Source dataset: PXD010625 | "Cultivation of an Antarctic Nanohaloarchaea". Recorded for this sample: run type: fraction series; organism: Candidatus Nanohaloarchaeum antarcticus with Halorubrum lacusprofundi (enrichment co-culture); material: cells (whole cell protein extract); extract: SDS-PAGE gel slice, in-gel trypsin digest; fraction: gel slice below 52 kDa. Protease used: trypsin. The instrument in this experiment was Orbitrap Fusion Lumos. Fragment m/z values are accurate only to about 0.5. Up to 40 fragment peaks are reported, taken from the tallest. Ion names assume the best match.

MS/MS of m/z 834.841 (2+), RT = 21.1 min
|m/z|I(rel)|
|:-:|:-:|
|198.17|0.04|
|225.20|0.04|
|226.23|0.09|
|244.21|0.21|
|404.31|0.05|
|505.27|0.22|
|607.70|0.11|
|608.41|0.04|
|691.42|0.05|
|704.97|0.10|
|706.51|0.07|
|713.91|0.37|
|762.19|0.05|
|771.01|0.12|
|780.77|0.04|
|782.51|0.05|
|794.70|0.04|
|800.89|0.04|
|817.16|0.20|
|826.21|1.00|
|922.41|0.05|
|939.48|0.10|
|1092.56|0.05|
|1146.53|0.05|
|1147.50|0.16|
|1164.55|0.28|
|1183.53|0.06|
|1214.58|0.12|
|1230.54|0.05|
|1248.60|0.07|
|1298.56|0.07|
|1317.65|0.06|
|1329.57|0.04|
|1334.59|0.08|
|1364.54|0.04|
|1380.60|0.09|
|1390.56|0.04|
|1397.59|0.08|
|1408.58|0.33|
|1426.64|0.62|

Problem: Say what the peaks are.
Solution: 826.21 [precursor-H2O^2]; 1426.64 [y11]; 713.91 [y11^2]; 1408.58 [b11-NH3 or y11-H2O]; 1164.55 [b9]; 505.27 [y4]; 244.21 [y2]; 1147.50 [b9-NH3]; 771.01 [y12^2]; 1214.58 [y9]; 607.70 [y9^2]; 704.97 [y11-H2O^2 or b11-NH3^2]; 939.48 [y7]; 226.23 [y2-H2O or b2-NH3]; 1397.59 [a11]; 1248.60 [b10-NH3]; 1146.53 [b9-H2O]; 922.41 [y7-NH3]; 404.31 [y3]; 1329.57 [y10]; 225.20 [b2-H2O]

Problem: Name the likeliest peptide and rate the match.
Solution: QNPDC(cam)DRYDTC(cam)PK
P(correct): 99%

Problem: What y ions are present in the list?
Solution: y2, y3, y4, y7, y9, y10, y11 and y12.

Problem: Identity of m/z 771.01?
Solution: The ion y12^2 accounts for m/z 771.01: the last 12 residues (NPDCDRYDTCPK), charge 2+.

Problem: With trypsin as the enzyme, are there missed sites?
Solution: 1, namely after R7.